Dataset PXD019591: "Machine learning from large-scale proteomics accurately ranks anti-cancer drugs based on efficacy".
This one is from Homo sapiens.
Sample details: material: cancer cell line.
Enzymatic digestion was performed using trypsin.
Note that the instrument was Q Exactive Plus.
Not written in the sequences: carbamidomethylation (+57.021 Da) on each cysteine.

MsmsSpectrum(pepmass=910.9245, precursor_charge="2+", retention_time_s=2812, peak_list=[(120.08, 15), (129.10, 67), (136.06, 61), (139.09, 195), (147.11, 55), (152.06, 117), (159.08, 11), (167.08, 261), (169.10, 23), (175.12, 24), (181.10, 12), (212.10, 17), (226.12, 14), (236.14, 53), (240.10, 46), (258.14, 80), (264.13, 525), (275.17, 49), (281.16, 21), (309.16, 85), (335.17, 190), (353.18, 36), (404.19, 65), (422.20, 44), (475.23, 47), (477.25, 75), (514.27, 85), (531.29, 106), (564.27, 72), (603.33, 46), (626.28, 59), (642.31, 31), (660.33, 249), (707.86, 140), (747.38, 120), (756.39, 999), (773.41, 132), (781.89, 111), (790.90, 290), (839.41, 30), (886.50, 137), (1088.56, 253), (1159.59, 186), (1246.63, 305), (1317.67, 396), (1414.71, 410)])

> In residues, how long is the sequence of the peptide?
Its length is 17 residues.

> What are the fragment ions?
y14++ at 756.39, y13 at 1414.71, y12 at 1317.67, y11 at 1246.63, y15-H3PO4++ at 790.90, y9 at 1088.56, y5 at 660.33, y10 at 1159.59, y13++ at 707.86, y7 at 886.50, y6 at 773.41, y14-H2O++ at 747.38, y4 at 531.29, y4-NH3 at 514.27, b4-H3PO4 at 309.16, y2-NH3 at 258.14, b6-H3PO4 at 477.25, b7-H3PO4 at 564.27, y1-H2O at 129.10, y1 at 147.11, y2 at 275.17, int. PPAS at 353.18, int. PA at 169.10, b3-H3PO4 at 212.10, int. AS at 159.08

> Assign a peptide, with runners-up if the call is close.
- AAS(ph)PPASASDLIEQQQK (almost certain, 99%)

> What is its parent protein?
Striatin-interacting protein 1 (STRIP1, Q5VSL9), residues 333 to 349.